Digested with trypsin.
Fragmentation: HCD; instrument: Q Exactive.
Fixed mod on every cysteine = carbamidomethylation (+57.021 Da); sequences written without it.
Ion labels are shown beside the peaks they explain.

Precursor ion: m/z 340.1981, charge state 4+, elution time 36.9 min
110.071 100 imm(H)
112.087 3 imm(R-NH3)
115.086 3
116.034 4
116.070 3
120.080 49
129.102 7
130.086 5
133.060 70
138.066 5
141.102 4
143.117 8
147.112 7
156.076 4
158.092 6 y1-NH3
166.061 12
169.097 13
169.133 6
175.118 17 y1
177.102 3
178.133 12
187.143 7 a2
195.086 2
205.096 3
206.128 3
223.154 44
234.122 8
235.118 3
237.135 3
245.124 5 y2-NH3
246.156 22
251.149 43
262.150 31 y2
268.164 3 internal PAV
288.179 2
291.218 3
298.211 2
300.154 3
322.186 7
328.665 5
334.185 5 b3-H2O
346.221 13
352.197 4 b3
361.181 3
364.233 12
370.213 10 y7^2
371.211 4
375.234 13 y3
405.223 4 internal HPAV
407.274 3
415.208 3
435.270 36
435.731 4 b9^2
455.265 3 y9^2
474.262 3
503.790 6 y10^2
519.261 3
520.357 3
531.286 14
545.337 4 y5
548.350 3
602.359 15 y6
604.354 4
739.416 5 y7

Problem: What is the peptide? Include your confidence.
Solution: TLHPAVHGGILSR
ID confidence: 99%

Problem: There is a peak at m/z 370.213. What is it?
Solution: The ion at m/z 370.213 is y7^2, corresponding to the last 7 residues (HGGILSR), charge 2+.

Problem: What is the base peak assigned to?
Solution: m/z 110.071 is identified as imm(H), representing the immonium ion of histidine.

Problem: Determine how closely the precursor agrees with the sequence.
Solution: A theoretical m/z of 340.1979 puts the error at +0.5 ppm.